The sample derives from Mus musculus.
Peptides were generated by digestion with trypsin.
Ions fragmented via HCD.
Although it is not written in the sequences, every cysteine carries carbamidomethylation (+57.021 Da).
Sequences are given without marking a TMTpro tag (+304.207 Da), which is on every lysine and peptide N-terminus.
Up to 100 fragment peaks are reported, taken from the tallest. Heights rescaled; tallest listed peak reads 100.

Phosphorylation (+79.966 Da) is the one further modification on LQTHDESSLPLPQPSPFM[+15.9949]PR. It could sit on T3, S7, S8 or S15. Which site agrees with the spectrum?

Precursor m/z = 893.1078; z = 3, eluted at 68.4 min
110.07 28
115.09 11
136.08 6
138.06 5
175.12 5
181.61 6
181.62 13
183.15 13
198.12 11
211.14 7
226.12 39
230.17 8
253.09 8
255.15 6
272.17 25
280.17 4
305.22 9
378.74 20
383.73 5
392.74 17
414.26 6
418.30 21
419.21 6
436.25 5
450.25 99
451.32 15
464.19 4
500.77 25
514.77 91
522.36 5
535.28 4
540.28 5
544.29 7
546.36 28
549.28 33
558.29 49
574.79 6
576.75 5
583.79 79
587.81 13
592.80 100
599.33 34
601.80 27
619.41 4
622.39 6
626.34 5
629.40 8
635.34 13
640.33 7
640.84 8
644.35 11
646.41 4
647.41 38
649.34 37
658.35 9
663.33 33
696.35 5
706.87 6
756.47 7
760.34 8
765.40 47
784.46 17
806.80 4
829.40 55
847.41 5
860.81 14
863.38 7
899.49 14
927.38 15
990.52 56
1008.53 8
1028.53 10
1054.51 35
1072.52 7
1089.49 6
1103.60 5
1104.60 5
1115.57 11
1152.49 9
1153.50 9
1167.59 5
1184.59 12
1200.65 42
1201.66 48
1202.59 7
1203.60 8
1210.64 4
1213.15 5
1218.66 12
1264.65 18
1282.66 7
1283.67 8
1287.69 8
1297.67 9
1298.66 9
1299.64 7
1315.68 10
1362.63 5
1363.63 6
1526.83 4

It is S15, and not S8, that fits b(8)++ at 601.80, y(7)+ at 927.38 and b(9)+ at 1315.68. The modification must be on S15, not on S7, to fit b(7)++ at 558.29, b(8)++ at 601.80 and y(7)+ at 927.38. The site that agrees with b(5)++ at 450.25, b(6)++ at 514.77 and b(7)++ at 558.29 is S15 and not T3. The site is S15, that is, LQTHDESSLPLPQPS[+79.9663]PFM[+15.9949]PR.

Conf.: confident
Fragment assignments: 175.12 is y(1)+ +R; 272.17 is y(2)+ +P; 419.21 is y(3)+ +M[+15.9949]; 663.33 is y(5)+ +PF; 927.38 is y(7)+ +PS[+79.9663]; 464.19 is y(7)++; 1152.49 is y(9)+ +PQ; 576.75 is y(9)++; 1362.63 is y(11)+ +PL; 418.30 is b(1)+ +L; 546.36 is b(2)+ +Q; 647.41 is b(3)+ +T; 784.46 is b(4)+ +H; 392.74 is b(4)++; 899.49 is b(5)+ +D; 450.25 is b(5)++; 1028.53 is b(6)+ +E; 514.77 is b(6)++; 1115.57 is b(7)+ +S; 558.29 is b(7)++; 1202.59 is b(8)+ +S; 601.80 is b(8)++; 1315.68 is b(9)+ +L; 658.35 is b(9)++; 706.87 is b(10)++ +P; 255.15 is y(2)-NH3+; 599.33 is y(5)-CH4SO+; 829.40 is y(7)-H3PO4+; 863.38 is y(7)-CH4SO+; 1054.51 is y(9)-H3PO4+; 1264.65 is y(11)-H3PO4+; 629.40 is b(3)-H2O+; 383.73 is b(4)-H2O++; 549.28 is b(7)-H2O++; 1184.59 is b(8)-H2O+; 592.80 is b(8)-H2O++; 1297.67 is b(9)-H2O+; 1298.66 is b(9)-NH3+; 649.34 is b(9)-H2O++; 619.41 is a(3)+; 756.47 is a(4)+; 1287.69 is a(9)+; 183.15 is int. LP-CO; 198.12 is int. PQ-CO; 211.14 is int. LP; 226.12 is int. PQ; 253.09 is int. HD; 436.25 is int. PLPQ; 110.07 is immonium H; 305.22 is whole tag; 1153.50 is y(9)+ M+1; 1203.60 is b(8)+ M+1; 1363.63 is y(11)+ M+1